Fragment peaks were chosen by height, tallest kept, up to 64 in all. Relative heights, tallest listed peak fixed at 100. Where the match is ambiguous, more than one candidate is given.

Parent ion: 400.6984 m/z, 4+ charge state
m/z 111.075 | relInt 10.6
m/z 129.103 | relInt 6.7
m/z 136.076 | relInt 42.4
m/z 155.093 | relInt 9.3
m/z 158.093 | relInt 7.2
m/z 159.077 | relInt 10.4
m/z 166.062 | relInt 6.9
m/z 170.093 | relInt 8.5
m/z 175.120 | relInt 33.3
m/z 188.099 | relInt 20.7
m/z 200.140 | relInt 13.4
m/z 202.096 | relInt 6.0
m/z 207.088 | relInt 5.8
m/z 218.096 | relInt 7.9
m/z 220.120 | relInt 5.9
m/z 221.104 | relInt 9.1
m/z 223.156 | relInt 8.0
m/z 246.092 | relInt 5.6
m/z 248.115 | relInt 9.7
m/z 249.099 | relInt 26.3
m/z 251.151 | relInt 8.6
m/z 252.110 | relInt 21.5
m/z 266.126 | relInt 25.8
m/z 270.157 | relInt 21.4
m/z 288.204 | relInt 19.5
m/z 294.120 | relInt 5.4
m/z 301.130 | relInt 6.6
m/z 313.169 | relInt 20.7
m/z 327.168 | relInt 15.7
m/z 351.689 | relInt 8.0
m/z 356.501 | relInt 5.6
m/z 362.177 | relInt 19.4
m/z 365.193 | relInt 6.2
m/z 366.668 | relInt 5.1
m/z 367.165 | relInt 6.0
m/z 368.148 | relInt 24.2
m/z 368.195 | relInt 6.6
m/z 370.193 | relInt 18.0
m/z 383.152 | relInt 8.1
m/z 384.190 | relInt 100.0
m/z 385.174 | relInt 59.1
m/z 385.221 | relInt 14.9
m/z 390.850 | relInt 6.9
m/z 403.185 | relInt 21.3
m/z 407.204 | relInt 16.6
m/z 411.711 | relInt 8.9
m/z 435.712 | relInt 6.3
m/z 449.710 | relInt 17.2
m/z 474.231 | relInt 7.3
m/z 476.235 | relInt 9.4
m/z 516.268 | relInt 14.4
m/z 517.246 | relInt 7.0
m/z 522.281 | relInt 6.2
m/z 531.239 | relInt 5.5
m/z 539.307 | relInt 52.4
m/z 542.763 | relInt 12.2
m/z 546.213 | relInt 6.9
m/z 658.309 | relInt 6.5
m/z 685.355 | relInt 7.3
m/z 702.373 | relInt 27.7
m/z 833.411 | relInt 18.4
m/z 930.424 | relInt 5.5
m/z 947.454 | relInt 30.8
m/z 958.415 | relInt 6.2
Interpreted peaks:
136.076,imm(Y)
158.093,y1-NH3
175.120,y1
202.096,b3(2+)
218.096,int(NM-CO)
223.156,int(HI-CO)
246.092,int(NM)
248.115,b2-H2O
249.099,b2-NH3
251.151,int(HI)
252.110,int(HN)
266.126,b2
270.157,y4(2+)
288.204,y2
301.130,int(YH)
327.168,b5(2+)
351.689,y5(2+)
362.177,y8(3+)
365.193,int(IHN)
383.152,int(HNM)
384.190,b6(2+)
385.174,b3-H2O
385.221,y3-NH3
403.185,b3
449.710,b7(2+)
474.231,y7(2+)
516.268,b4
522.281,y4-NH3
531.239,b8(2+)
539.307,y4
542.763,y8(2+)
546.213,int(HNMY)
702.373,y5
833.411,y6
930.424,y7-NH3
947.454,y7
Proposed peptide: HQHIHNMYHNIR
Match confidence: 0.99
Elemental formula: C69H102N26O17S | Calculated monoisotopic mass: 1598.7637 Da | Share of listed intensity explained: 72% | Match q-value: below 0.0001 | Organism: Gibberella zeae

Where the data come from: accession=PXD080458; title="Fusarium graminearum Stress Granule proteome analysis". The sample originates from Fusarium graminearum. Protein digestion was performed with trypsin. MS instrument: Q Exactive.